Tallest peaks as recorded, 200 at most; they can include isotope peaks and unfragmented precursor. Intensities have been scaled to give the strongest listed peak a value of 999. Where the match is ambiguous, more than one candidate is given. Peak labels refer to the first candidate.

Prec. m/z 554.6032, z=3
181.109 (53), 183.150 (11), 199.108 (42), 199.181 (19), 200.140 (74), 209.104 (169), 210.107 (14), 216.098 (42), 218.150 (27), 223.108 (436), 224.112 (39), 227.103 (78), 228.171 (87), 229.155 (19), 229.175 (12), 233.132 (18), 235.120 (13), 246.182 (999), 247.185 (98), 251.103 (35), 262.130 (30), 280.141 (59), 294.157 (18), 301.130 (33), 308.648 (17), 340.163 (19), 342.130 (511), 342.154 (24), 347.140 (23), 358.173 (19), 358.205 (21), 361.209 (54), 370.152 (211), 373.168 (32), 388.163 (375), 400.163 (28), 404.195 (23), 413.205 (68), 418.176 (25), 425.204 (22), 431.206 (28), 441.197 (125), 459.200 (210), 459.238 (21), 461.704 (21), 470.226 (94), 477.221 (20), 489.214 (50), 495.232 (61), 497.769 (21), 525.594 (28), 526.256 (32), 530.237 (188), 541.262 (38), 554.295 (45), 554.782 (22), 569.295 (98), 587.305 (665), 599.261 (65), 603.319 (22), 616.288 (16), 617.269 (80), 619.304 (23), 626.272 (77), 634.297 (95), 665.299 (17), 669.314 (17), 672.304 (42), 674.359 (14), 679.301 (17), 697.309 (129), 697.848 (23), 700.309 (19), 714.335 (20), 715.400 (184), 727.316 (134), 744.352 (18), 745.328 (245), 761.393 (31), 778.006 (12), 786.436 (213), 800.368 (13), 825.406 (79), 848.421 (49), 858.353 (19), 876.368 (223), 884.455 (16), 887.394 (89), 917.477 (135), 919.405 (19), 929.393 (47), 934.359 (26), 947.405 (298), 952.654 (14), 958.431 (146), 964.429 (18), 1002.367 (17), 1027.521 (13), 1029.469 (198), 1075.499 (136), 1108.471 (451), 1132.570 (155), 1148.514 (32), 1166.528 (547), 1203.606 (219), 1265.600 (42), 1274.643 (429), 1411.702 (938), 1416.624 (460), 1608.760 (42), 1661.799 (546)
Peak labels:
246.182 → y2
1411.702 → y13
587.305 → y5
1661.799 → parent
342.130 → internal PED
1416.624 → b13
223.108 → a2
1274.643 → y12
388.163 → b3
947.405 → b9
745.328 → b7
876.368 → b8
1203.606 → y11
786.436 → y7
370.152 → b3-H2O
459.200 → b4
530.237 → b5
715.400 → y6
209.104 → internal HA
1132.570 → y10
1075.499 → b10
917.477 → y8
727.316 → b7-H2O
441.197 → internal PEDV
569.295 → y5-H2O
247.185 → y2 isotope
470.226 → internal KPED
228.171 → y2-H2O
617.269 → b6
227.103 → internal PE
200.140 → internal AK
599.261 → b6-H2O
280.141 → internal HAA
361.209 → y3
181.109 → y3++
929.393 → b9-H2O
199.108 → internal PE-CO
216.098 → internal SQ
224.112 → a2 isotope
251.103 → b2
301.130 → internal YH
373.168 → b7++
431.206 → a4
525.594 → y14+++
418.176 → internal ASQM
697.848 → y13-NH3++
347.140 → internal SQM
459.238 → y8++
358.205 → y6++
700.309 → b13-NH3++
858.353 → b8-H2O
358.173 → internal AASQ
919.405 → a9
229.155 → y2-NH3
294.157 → y5++
210.107 → internal HA isotope
1027.521 → y9-H2O
229.175 → y2-H2O isotope
Putative IDs:
#1 SYHAASQMAKPEDVK (99%)
PTMs: none
Formula: C71H112N20O24S
Theoretical neutral mass: 1660.7879 Da
Precursor error: -0.1 ppm
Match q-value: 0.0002
From protein: T-complex protein 1 subunit alpha (TCP1, P12612)
Species: Saccharomyces cerevisiae
Residues the ladder does not order: P11-E12, V14-K15

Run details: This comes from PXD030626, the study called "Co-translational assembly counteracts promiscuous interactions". Organism of origin: Saccharomyces cerevisiae. The peptides come from proteins digested with trypsin. Instrument: Orbitrap Fusion Lumos. The peak lists were processed by MaxQuant, which moves fragments of known charge to their 1+ m/z.